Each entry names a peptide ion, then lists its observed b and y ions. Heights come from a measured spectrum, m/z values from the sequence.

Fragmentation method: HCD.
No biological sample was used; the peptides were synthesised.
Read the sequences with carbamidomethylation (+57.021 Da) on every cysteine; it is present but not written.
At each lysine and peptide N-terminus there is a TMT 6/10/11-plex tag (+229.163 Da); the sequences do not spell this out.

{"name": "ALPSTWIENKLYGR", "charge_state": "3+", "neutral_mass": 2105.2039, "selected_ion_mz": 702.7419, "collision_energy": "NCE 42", "peaks": {"175.119": [19, "y1"],"232.140": [9, "y2"],"301.207": [100, "b1"],"395.204": [9, "y3"],"414.291": [63, "b2"],"433.276": [2, "y5^2"],"490.298": [9, "y6^2"],"508.288": [7, "y4"],"511.344": [1, "b3"],"554.819": [3, "y7^2"],"598.376": [9, "b4"],"611.361": [2, "y8^2"],"699.424": [17, "b5"],"704.401": [3, "y9^2"],"754.925": [2, "y10^2"],"798.441": [3, "y11^2"],"799.969": [2, "b10^2"],"846.967": [14, "y12^2"],"865.546": [1, "y5"],"885.503": [6, "b6"],"903.509": [3, "y13^2"],"966.553": [1, "b13^2"],"979.589": [5, "y6"],"998.587": [1, "b7"],"1108.631": [6, "y7"],"1127.630": [1, "b8"],"1221.715": [4, "y8"],"1407.795": [1, "y9"]}}

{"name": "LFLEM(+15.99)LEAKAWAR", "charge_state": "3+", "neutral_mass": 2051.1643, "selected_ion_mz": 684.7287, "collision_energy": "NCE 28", "peaks": {"175.119": [60, "y1"],"343.254": [60, "b1"],"466.287": [100, "y6^2"],"660.868": [40, "y9^2"],"732.449": [40, "b4"],"775.457": [20, "b9^2"],"810.975": [40, "b10^2"],"855.466": [40, "y12^2"],"939.534": [40, "b12^2"]}}

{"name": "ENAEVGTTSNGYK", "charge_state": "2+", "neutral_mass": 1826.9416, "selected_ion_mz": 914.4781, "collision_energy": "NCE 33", "peaks": {"359.213": [42, "b1"],"376.276": [67, "y1"],"473.256": [28, "b2"],"539.339": [11, "y2"],"544.293": [31, "b3"],"596.361": [26, "y3"],"673.335": [100, "b4"],"710.403": [19, "y4"],"772.404": [68, "b5"],"797.435": [30, "y5"],"829.425": [28, "b6"],"898.483": [28, "y6"],"930.473": [25, "b7"],"999.531": [21, "y7"],"1056.552": [84, "y8"],"1155.621": [43, "y9"],"1232.596": [10, "b10"],"1284.663": [18, "y10"],"1289.617": [9, "b11"],"1452.680": [21, "b12"],"1469.743": [20, "y12"]}}

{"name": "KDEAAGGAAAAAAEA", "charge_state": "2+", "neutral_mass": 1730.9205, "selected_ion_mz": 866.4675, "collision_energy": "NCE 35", "peaks": {"219.098": [3, "y2"],"290.135": [2, "y3"],"544.311": [22, "b7^2"],"579.830": [57, "b8^2"],"587.428": [2, "b1"],"615.348": [100, "b9^2"],"650.867": [99, "b10^2"],"686.385": [64, "b11^2"],"702.455": [5, "b2"],"721.904": [24, "b12^2"],"757.422": [4, "b13^2"],"821.944": [2, "b14^2"],"831.498": [2, "b3"],"902.535": [2, "b4"],"973.572": [3, "b5"],"1030.593": [1, "b6"],"1087.615": [2, "b7"],"1158.652": [4, "b8"],"1229.689": [3, "b9"],"1300.726": [3, "b10"],"1371.763": [1, "b11"]}}

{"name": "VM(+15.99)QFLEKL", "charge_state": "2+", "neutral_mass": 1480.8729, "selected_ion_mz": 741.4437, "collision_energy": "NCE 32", "peaks": {"329.239": [100, "b1"],"476.274": [21, "b2"],"489.360": [57, "y2"],"604.333": [15, "b3"],"618.402": [36, "y3"],"675.896": [77, "b7^2"],"731.486": [40, "y4"],"751.401": [17, "b4"],"864.485": [19, "b5"],"878.555": [25, "y5"],"993.528": [21, "b6"],"1006.613": [26, "y6"],"1153.649": [30, "y7"]}}

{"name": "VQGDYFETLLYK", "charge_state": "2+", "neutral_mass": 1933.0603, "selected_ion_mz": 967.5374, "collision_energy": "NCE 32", "peaks": {"329.239": [70, "b1"],"376.276": [69, "y1"],"457.297": [45, "b2"],"514.319": [9, "b3"],"539.339": [75, "y2"],"629.346": [100, "b4"],"652.423": [44, "y3"],"765.507": [23, "y4"],"792.409": [24, "b5"],"866.555": [31, "y5"],"939.477": [29, "b6"],"995.597": [20, "y6"],"1068.520": [35, "b7"],"1142.666": [20, "y7"],"1169.568": [28, "b8"],"1282.652": [38, "b9"],"1305.729": [52, "y8"],"1395.736": [48, "b10"],"1420.756": [8, "y9"],"1477.778": [26, "y10"],"1558.799": [17, "b11"],"1605.836": [30, "y11"]}}

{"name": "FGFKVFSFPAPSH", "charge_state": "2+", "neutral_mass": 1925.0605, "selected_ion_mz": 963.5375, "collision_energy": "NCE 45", "peaks": {"156.077": [100, "y1"],"243.109": [44, "y2"],"340.162": [28, "y3"],"377.239": [11, "b1"],"411.199": [4, "y4"],"434.260": [11, "b2"],"508.251": [3, "y5"],"581.328": [14, "b3"],"592.865": [14, "b6^2"],"636.381": [13, "b7^2"],"938.586": [21, "b4"],"1037.655": [8, "b5"],"1184.723": [4, "b6"],"1271.755": [2, "b7"]}}

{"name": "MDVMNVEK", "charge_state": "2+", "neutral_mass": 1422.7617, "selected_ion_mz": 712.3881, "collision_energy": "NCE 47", "peaks": {"361.211": [14, "b1"],"376.276": [21, "y1"],"476.238": [100, "b2"],"505.318": [10, "y2"],"575.306": [21, "b3"],"604.387": [4, "y3"],"706.347": [11, "b4"],"718.430": [3, "y4"],"820.389": [12, "b5"],"849.470": [2, "y5"],"919.458": [2, "b6"],"948.539": [1, "y6"]}}

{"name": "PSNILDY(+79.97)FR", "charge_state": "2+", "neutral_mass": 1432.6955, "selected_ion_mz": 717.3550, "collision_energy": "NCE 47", "peaks": {"175.119": [100, "y1"],"322.187": [19, "y2"],"414.255": [22, "b2"],"528.298": [91, "b3"],"565.217": [73, "y3"],"641.382": [34, "b4"],"680.244": [10, "y4"],"754.466": [8, "b5"],"793.328": [13, "y5"],"869.493": [43, "b6"],"906.412": [5, "y6"],"1020.455": [3, "y7"],"1107.487": [3, "y8"]}}

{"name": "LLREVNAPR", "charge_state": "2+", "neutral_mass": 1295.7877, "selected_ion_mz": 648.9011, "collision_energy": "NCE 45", "peaks": {"175.119": [100, "y1"],"229.130": [5, "y4^2"],"272.172": [51, "y2"],"343.209": [20, "y3"],"343.254": [70, "b1"],"371.245": [16, "b4^2"],"420.779": [4, "b5^2"],"421.236": [3, "y7^2"],"456.338": [38, "b2"],"457.252": [9, "y4"],"477.800": [39, "b6^2"],"513.319": [5, "b7^2"],"556.320": [30, "y5"],"612.439": [9, "b3"],"685.363": [23, "y6"],"741.482": [9, "b4"],"954.593": [31, "b6"],"1025.630": [8, "b7"]}}

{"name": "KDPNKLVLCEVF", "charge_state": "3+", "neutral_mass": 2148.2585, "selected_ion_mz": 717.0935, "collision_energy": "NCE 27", "peaks": {"166.086": [7, "y1"],"265.155": [5, "y2"],"294.218": [1, "b1^2"],"351.731": [100, "b2^2"],"457.279": [1, "b4^2"],"554.228": [2, "y4"],"587.428": [1, "b1"],"635.908": [2, "b5^2"],"692.450": [5, "b6^2"],"702.455": [3, "b2"],"741.984": [13, "b7^2"],"798.526": [9, "b8^2"],"878.542": [2, "b9^2"],"943.063": [11, "b10^2"],"992.597": [3, "b11^2"],"1447.818": [8, "y10"]}}

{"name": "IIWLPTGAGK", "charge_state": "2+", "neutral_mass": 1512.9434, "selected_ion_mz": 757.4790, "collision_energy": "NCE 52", "peaks": {"343.254": [100, "b1"],"376.276": [7, "y1"],"433.297": [10, "y2"],"456.338": [46, "b2"],"504.334": [3, "y3"],"561.356": [7, "y4"],"642.418": [5, "b3"],"662.403": [4, "y5"],"759.456": [7, "y6"]}}

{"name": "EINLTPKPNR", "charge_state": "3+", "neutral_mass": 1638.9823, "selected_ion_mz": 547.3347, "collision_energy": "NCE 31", "peaks": {"175.119": [64, "y1"],"359.213": [32, "b1"],"386.215": [31, "y3"],"420.766": [54, "y5^2"],"471.290": [20, "y6^2"],"472.297": [21, "b2"],"527.832": [11, "y7^2"],"584.854": [17, "y8^2"],"586.340": [73, "b3"],"627.895": [100, "b7^2"],"641.396": [43, "y9^2"],"699.424": [50, "b4"],"733.443": [65, "b9^2"],"800.472": [28, "b5"],"840.525": [53, "y5"],"1054.657": [2, "y7"]}}